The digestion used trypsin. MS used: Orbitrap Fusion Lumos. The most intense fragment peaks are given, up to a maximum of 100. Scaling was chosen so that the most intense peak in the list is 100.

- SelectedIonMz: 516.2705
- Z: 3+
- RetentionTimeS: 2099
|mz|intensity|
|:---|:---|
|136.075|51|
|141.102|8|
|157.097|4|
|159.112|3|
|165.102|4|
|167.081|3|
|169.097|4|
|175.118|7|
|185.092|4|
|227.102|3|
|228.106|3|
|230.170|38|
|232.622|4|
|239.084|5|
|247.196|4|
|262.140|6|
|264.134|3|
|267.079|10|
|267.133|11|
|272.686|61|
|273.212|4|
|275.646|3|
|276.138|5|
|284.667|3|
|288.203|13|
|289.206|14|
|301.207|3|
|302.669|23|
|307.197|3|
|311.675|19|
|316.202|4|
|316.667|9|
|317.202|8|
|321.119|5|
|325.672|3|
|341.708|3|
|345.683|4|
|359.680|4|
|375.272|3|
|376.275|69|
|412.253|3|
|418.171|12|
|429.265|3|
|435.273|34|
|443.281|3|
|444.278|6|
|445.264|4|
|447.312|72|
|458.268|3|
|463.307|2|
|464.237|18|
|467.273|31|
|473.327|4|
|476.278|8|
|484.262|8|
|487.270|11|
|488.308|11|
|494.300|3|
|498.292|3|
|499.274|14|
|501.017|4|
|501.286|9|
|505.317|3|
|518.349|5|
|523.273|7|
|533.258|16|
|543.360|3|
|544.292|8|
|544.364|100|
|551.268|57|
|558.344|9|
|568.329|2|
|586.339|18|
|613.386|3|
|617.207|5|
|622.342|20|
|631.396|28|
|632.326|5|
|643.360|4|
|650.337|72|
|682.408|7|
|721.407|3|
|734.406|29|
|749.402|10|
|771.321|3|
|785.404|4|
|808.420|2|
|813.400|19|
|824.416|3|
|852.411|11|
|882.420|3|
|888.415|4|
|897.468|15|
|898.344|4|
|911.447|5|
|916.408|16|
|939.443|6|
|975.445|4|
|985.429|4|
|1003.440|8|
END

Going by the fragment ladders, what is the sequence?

The precursor sits at m/z 516.2705 with charge 3+, so the neutral mass is 1545.790 Da.

y series, read from the C-terminus, starting from water plus a proton (19.018):
y1 376.275: +357.257 = K(+229.16)
y2 447.312: +71.037 = A
y3 544.364: +97.052 = P
y4 631.396: +87.032 = S
y5 734.406: +103.010 = C
y6 897.468: +163.062 = Y
What remains between the final y ion and the whole peptide (MH+)? 649.33 = an open gap

Take a proton (1.007) as the start and read the b series from the N-terminus:
b1 317.202: +316.195 = S with the terminal +229.16
b2 464.237: +147.035 = M(+15.99)
b3 551.268: +87.031 = S
b4 650.337: +99.069 = V
b5 813.400: +163.063 = Y
b6 916.408: +103.008 = C
b7 1003.440: +87.032 = S
What is left from the last b ion to MH+ less water: 525.35 = an open gap

Record: peptide [TMT6plex]-SM[Oxidation]SVYCSPAK[TMT6plex], matched; mass 1545.794 Da, calculated.

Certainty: near certain
Fragment assignments:
| m/z | ion |
|---|---|
| 136.075 | Imm-Y |
| 141.102 | int. PA-CO |
| 157.097 | int. SP-CO |
| 167.081 | int. SP-H2O |
| 169.097 | int. PA |
| 185.092 | int. SP |
| 230.170 | intact tag |
| 239.084 | int. YC-CO |
| 267.079 | int. YC |
| 272.686 | y3(2+) |
| 289.206 | a1 |
| 307.197 | y4-H2O(2+) |
| 316.202 | y4(2+) |
| 317.202 | b1 |
| 376.275 | y1 |
| 447.312 | y2 |
| 464.237 | b2 |
| 487.270 | b3-CH4SO |
| 523.273 | a3 |
| 533.258 | b3-H2O |
| 544.364 | y3 |
| 551.268 | b3 |
| 586.339 | b4-CH4SO |
| 613.386 | y4-H2O |
| 622.342 | a4 |
| 631.396 | y4 |
| 632.326 | b4-H2O |
| 650.337 | b4 |
| 734.406 | y5 |
| 749.402 | b5-CH4SO |
| 785.404 | a5 |
| 813.400 | b5 |
| 852.411 | b6-CH4SO |
| 888.415 | a6 |
| 897.468 | y6 |
| 916.408 | b6 |
| 939.443 | b7-CH4SO |
| 975.445 | a7 |
| 985.429 | b7-H2O |
| 1003.440 | b7 |